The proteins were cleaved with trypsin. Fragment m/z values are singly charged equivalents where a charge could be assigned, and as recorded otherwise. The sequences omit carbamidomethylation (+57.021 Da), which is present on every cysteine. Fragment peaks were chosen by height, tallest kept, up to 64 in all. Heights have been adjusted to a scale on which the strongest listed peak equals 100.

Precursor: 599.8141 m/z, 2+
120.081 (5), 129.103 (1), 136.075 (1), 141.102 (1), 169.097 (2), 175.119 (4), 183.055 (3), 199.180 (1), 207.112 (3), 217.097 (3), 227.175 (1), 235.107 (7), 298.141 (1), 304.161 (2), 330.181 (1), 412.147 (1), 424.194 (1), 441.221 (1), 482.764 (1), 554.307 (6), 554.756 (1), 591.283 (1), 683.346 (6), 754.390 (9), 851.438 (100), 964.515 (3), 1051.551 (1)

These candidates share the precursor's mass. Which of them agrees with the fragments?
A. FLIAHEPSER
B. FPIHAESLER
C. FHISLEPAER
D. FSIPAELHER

Pick D, FSIPAELHER.

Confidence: firm
Fragment matches: 120.081 -> imm F, 141.102 -> int. PA-CO, 169.097 -> int. PA, 175.119 -> y1, 207.112 -> a2, 217.097 -> b2-H2O, 235.107 -> b2, 298.141 -> int. PAE, 304.161 -> y2, 330.181 -> b3-H2O, 424.194 -> y3-NH3, 441.221 -> y3, 482.764 -> y8^2+, 554.307 -> y4, 683.346 -> y5, 754.390 -> y6, 851.438 -> y7, 964.515 -> y8, 1051.551 -> y9